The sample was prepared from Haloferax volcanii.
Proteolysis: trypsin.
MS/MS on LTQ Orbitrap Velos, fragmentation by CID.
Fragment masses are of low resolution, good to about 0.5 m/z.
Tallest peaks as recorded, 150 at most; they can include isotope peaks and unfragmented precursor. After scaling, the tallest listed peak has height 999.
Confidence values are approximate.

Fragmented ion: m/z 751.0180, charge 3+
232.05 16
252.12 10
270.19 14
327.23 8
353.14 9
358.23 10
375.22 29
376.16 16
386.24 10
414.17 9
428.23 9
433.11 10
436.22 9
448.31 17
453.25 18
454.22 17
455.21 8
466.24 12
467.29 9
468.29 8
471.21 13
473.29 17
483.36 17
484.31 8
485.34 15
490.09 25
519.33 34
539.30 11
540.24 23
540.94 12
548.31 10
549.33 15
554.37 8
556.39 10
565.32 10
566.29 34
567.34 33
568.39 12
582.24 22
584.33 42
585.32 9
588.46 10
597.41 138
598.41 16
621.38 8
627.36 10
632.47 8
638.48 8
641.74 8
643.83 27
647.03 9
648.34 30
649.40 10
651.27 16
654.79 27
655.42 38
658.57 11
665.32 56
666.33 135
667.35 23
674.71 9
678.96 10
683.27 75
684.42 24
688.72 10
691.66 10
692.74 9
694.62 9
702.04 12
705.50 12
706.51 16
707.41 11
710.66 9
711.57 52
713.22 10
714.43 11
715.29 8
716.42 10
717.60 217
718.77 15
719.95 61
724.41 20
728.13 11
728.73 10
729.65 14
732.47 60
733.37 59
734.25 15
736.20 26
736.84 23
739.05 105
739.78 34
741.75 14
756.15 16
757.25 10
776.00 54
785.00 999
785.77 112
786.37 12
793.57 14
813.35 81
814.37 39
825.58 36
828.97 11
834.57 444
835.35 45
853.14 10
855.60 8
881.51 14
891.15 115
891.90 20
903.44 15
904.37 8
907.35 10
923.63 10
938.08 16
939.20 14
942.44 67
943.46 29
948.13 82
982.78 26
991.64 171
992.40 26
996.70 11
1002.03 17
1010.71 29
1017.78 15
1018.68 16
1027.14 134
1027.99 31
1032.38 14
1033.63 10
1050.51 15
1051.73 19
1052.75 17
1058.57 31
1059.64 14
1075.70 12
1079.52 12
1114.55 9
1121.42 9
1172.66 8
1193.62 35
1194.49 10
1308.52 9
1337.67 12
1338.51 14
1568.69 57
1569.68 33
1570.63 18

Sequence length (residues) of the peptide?
Length: 21 residues.

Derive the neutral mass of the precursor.
2250.032 Da, i.e. (m/z − 1.00728) × 3.

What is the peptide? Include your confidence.
#1 TPASNLVPYDGGHEFFASEGR - near certain

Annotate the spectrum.
519.33 y5, 666.33 y6, 813.35 y7, 942.44 y8, 540.24 y9++, 1193.62 y11, 597.41 y11++, 654.79 y12++, 736.20 y13++, 1568.69 y14, 785.00 y14++, 834.57 y15++, 891.15 y16++, 948.13 y17++, 991.64 y18++, 1027.14 y19++, 717.60 y20+++, 584.33 b6, 683.27 b7, 1058.57 b10, 719.95 b14++, 1010.71 b19++, 648.34 y6-H2O, 776.00 y14-H2O++, 566.29 b6-H2O, 665.32 b7-H2O, 585.32 b6 M+1, 649.40 y6-H2O M+1, 667.35 y6 M+1, 684.42 b7 M+1, 814.37 y7 M+1, 1059.64 b10 M+1, 1194.49 y11 M+1, 1569.68 y14 M+1